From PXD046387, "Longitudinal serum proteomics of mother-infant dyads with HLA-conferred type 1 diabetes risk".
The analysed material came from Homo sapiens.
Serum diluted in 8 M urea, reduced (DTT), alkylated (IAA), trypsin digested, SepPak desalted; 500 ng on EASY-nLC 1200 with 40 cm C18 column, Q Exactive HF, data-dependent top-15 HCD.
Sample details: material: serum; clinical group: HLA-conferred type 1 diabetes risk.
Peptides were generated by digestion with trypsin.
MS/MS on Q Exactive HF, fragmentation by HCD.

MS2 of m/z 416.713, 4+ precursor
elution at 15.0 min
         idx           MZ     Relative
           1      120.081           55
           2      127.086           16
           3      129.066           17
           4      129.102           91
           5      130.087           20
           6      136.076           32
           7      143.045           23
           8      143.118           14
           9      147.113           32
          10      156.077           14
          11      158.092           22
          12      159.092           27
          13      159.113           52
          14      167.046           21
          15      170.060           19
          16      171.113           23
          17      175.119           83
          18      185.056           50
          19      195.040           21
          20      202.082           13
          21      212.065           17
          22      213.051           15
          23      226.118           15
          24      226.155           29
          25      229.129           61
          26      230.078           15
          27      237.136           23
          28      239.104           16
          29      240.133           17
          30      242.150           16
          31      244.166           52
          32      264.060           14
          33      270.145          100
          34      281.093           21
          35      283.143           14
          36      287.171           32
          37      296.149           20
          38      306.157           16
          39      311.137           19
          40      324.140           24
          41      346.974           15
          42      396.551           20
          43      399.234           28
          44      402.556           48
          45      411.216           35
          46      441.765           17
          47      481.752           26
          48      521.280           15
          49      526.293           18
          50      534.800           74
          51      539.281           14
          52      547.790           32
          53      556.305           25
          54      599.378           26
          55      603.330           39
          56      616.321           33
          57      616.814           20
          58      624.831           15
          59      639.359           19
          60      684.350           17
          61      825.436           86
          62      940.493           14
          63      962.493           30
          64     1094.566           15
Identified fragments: no assignments
Proposed peptides: not identified